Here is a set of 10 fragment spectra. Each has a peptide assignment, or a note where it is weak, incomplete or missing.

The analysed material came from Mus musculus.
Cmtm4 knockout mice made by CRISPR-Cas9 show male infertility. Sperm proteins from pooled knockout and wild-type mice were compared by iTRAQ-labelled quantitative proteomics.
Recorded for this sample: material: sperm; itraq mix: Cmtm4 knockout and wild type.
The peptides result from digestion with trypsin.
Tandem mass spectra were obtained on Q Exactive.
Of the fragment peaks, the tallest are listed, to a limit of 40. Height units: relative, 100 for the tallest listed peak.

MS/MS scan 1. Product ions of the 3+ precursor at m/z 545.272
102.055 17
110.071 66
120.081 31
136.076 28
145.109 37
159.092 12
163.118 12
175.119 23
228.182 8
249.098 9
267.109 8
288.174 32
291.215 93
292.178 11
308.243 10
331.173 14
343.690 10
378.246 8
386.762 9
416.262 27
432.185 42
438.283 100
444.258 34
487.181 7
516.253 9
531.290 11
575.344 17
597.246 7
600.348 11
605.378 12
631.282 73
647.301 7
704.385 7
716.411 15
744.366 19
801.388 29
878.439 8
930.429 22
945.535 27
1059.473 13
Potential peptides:
* [+144.1021]-ESEIES[-18.0106]EEHFK[+144.1021] - 35%
* [+144.1021]-ESEIE[-18.0106]SEEHFK[+144.1021] - 20%
* [+144.1021]-ESEIESE[-18.0106]EHFK[+144.1021] - 15%
* [+144.1021]-ES[-18.0106]EIESEEHFK[+144.1021] - 5%
* something unlisted - 25%
Explained peaks for the first candidate: 102.055 is immonium E, 110.071 is immonium H, 120.081 is immonium F, 145.109 is intact tag, 249.098 is internal-EH-H2O, 267.109 is internal-EH, 288.174 is y3++, 291.215 is y1, 343.690 is y4-H2O++, 438.283 is y2, 516.253 is y7++, 575.344 is y3, 704.385 is y4, 801.388 is b6, 930.429 is b7, 1059.473 is b8

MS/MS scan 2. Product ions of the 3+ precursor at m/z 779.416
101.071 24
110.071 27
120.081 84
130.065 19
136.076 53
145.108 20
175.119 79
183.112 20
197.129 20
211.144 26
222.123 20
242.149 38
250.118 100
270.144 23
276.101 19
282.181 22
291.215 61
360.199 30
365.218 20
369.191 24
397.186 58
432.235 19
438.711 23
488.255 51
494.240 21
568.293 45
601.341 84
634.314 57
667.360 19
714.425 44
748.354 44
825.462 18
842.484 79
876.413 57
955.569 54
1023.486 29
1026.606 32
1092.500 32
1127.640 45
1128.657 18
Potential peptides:
* [+144.1021]-TWW[+15.9949]NQFSVTALQLLQANR - 70%
* something unlisted - 30%
Explained peaks: 101.071 is immonium Q, 120.081 is immonium F, 145.108 is intact tag, 175.119 is y1, 242.149 is internal-LQ, 360.199 is y3, 432.235 is b2, 488.255 is y4, 601.341 is y5, 634.314 is b3, 714.425 is y6, 748.354 is b4, 825.462 is y7-NH3, 842.484 is y7, 876.413 is b5, 955.569 is y8, 1023.486 is b6, 1026.606 is y9, 1092.500 is b7-H2O

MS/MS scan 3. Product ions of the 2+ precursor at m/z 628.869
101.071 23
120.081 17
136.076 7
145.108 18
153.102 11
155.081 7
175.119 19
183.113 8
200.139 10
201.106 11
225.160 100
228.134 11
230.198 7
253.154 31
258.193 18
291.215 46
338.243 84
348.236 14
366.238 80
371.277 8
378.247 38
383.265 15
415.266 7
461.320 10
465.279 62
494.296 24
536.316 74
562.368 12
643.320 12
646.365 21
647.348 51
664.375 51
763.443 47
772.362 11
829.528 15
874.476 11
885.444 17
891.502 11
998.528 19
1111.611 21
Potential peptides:
* [+144.1021]-LILEFFSSR selected as M+1 - 70%
* something unlisted - 30%
Explained peaks: 120.081 is immonium F, 145.108 is intact tag, 175.119 is y1, 230.198 is a1, 258.193 is b1, 371.277 is b2, 643.320 is y5, 772.362 is y6, 885.444 is y7, 998.528 is y8

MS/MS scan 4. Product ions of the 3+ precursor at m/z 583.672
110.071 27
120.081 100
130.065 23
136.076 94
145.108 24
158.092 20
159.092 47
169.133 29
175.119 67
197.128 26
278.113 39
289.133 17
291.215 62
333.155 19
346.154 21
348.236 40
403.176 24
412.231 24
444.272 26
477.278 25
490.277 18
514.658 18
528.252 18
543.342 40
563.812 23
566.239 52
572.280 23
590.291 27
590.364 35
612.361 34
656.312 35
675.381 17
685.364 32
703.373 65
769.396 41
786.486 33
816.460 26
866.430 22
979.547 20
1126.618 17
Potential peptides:
* [+144.1021]-DSVGSLLFPVIEGK[+144.1021] - 99%
Organism: Mus musculus
Explained peaks: 120.081 is immonium F, 145.108 is intact tag, 291.215 is y1, 348.236 is y2, 477.278 is y3, 572.280 is b5-H2O, 590.291 is b5, 590.364 is y4, 675.381 is a6, 685.364 is b6-H2O, 703.373 is b6, 786.486 is y6, 816.460 is b7

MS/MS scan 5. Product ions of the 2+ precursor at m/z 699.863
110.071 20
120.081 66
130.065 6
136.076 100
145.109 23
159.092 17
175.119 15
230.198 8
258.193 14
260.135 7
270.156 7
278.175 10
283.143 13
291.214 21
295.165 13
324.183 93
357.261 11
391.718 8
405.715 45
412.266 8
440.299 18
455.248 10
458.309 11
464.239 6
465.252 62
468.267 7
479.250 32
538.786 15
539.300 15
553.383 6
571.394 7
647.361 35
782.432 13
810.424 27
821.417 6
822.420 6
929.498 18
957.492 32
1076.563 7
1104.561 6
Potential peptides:
* [+144.1021]-DK[+144.1021]DYFFYL - 95%
Explained peaks: 120.081 is immonium F, 136.076 is immonium Y, 145.109 is intact tag, 260.135 is b1, 295.165 is y2, 405.715 is b4++, 479.250 is b5++, 647.361 is b3, 782.432 is a4, 810.424 is b4, 929.498 is a5, 957.492 is b5, 1076.563 is a6, 1104.561 is b6

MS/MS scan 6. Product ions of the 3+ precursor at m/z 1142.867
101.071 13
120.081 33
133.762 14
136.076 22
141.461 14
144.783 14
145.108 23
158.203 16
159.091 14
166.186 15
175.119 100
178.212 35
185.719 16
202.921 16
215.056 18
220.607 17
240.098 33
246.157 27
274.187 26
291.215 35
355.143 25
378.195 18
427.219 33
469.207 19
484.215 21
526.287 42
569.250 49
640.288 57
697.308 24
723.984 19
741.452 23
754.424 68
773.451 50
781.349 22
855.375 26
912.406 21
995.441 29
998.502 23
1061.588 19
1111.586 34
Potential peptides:
* [+144.1021]-TC[+57.0215]YAGTGGTVEQSNPPC[+57.0215]WGFLEDYAFVVR selected as M+1 - 85%
* something unlisted - 15%
Organism: Mus musculus
Explained peaks: 101.071 is immonium Q, 120.081 is immonium F, 136.076 is immonium Y, 145.108 is intact tag, 159.091 is immonium W, 175.119 is y1, 246.157 is b1, 274.187 is y2, 355.143 is internal-PPC[+57.0215], 378.195 is a2, 569.250 is b3, 640.288 is b4, 697.308 is b5, 754.424 is y6, 855.375 is b7, 912.406 is b8, 995.441 is b9-H2O, 998.502 is y8, 1111.586 is y9

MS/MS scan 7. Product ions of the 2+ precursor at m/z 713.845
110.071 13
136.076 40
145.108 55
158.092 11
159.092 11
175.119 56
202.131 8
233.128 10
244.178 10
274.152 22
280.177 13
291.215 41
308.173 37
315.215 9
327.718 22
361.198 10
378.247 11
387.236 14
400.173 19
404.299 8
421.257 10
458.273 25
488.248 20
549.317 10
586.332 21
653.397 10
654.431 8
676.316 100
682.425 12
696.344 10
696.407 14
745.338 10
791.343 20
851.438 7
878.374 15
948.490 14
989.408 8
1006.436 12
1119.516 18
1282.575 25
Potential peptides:
* [+144.1021]-YLQSN[+0.9840]SNNWR - 98%
Organism: Mus musculus
Explained peaks: 136.076 is immonium Y, 145.108 is intact tag, 158.092 is y1-NH3, 159.092 is immonium W, 175.119 is y1, 280.177 is a1, 308.173 is b1, 361.198 is y2, 421.257 is b2, 549.317 is b3, 676.316 is y5, 791.343 is y6, 878.374 is y7, 989.408 is y8-NH3, 1006.436 is y8, 1119.516 is y9

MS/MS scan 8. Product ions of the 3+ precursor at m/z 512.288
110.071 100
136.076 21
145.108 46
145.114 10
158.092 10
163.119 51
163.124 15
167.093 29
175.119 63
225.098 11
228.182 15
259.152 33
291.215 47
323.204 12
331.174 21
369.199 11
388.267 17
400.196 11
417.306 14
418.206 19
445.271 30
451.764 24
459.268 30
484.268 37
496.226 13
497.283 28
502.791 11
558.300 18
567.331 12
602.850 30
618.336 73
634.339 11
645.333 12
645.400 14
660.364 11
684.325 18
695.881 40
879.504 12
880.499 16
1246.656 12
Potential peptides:
* [+144.1021]-ADSINK[+144.1021]PFAQR - 98%
Organism: Mus musculus
Explained peaks: 145.108 is intact tag, 158.092 is y1-NH3, 175.119 is y1, 331.174 is b2, 400.196 is b3-H2O, 418.206 is b3, 459.268 is b6++, 502.791 is y7++, 602.850 is y9++, 618.336 is y5, 645.333 is b5, 660.364 is y10++

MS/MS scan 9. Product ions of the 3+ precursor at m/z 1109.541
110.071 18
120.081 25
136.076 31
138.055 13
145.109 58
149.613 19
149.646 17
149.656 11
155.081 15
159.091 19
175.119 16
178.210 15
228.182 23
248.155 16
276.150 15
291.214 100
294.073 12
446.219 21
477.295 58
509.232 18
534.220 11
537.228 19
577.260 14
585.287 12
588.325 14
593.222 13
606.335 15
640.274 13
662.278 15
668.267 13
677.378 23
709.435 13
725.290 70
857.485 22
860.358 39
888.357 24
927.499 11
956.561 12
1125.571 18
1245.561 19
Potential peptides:
* [+144.1021]-MTC[+57.0215]MGYPGTTLDK[+144.1021]VELDAETFAEWK[+144.1021] selected as M+1 - 90%
Organism: Mus musculus
Explained peaks: 120.081 is immonium F, 136.076 is immonium Y, 145.109 is intact tag, 155.081 is internal-PG, 159.091 is immonium W, 248.155 is a1, 276.150 is b1, 291.214 is y1, 477.295 is y2, 509.232 is a3, 537.228 is b3, 585.287 is internal-PGTTLD, 588.325 is y3-H2O, 606.335 is y3, 640.274 is a4, 668.267 is b4, 677.378 is y4, 725.290 is b5, 860.358 is a6, 888.357 is b6, 927.499 is y13++, 1125.571 is y8

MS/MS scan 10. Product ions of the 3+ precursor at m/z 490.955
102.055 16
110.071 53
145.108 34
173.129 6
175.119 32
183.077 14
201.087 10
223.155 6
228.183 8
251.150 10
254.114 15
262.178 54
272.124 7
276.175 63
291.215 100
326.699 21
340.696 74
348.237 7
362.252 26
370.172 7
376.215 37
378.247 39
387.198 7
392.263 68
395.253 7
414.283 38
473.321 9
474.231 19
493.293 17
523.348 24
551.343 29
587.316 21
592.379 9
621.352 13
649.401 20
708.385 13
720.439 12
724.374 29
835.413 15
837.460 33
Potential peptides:
* [+144.1021]-VLGHEAAGTVTK[+144.1021] - 99%
Organism: Mus musculus
Explained peaks: 102.055 is immonium E, 110.071 is immonium H, 145.108 is intact tag, 183.077 is internal-EA-H2O, 201.087 is internal-EA, 254.114 is internal-EAA-H2O, 272.124 is internal-EAA, 276.175 is b4++, 291.215 is y1, 340.696 is b5++, 376.215 is b6++, 392.263 is y2, 414.283 is b3, 473.321 is y3-H2O, 523.348 is a4, 551.343 is b4, 592.379 is y4, 649.401 is y5, 720.439 is y6